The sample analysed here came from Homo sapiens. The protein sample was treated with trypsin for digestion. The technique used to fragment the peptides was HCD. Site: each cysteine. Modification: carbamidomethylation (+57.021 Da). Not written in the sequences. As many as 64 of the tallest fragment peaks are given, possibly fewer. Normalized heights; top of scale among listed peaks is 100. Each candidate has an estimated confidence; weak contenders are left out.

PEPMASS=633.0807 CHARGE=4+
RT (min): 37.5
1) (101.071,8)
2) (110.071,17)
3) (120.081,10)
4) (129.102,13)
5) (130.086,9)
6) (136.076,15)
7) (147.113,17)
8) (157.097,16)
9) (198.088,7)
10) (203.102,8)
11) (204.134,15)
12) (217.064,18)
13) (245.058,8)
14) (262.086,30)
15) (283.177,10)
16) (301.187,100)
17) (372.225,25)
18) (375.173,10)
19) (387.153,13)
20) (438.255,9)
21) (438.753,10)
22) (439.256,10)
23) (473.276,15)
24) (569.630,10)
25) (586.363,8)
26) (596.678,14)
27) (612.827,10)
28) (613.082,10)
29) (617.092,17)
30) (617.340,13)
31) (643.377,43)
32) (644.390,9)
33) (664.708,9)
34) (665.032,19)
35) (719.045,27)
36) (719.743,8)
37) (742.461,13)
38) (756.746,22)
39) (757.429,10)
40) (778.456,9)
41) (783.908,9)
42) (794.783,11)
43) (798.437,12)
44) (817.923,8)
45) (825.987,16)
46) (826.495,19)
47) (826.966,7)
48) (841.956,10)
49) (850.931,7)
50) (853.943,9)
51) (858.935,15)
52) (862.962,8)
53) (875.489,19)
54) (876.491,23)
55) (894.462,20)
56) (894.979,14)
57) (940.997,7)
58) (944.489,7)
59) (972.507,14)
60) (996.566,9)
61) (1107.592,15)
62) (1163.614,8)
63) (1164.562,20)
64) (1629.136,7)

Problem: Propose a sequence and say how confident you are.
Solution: M(ox)NLYGFHGGQRVGPVSAVGLTAPGK
Confidence in the match: 0.99
Next best: none

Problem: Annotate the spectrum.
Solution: 101.071 -> Q immonium; 110.071 -> H immonium; 120.081 -> F immonium; 129.102 -> y1-H2O+; 130.086 -> y1-NH3+; 136.076 -> Y immonium; 147.113 -> y1+; 157.097 -> internal VG; 198.088 -> b2-CH4SO+; 204.134 -> y2+; 245.058 -> b2-NH3+; 262.086 -> b2+; 283.177 -> y3-H2O+; 301.187 -> y3+; 372.225 -> y4+; 375.173 -> b3+; 473.276 -> y5+; 586.363 -> y6+; 596.678 -> y19+++; 643.377 -> y7+; 664.708 -> y21+++; 719.045 -> y22+++; 742.461 -> y8+; 756.746 -> y23+++; 1163.614 -> b23++

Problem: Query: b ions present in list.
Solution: b2, b3 and b23.

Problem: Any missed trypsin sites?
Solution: The enzyme failed to cut after R11, giving a count of 1.

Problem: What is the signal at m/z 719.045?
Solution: Ion y22+++ is the peak at m/z 719.045: the last 22 residues (YGFHGGQRVGPVSAVGLTAPGK), charge 3+.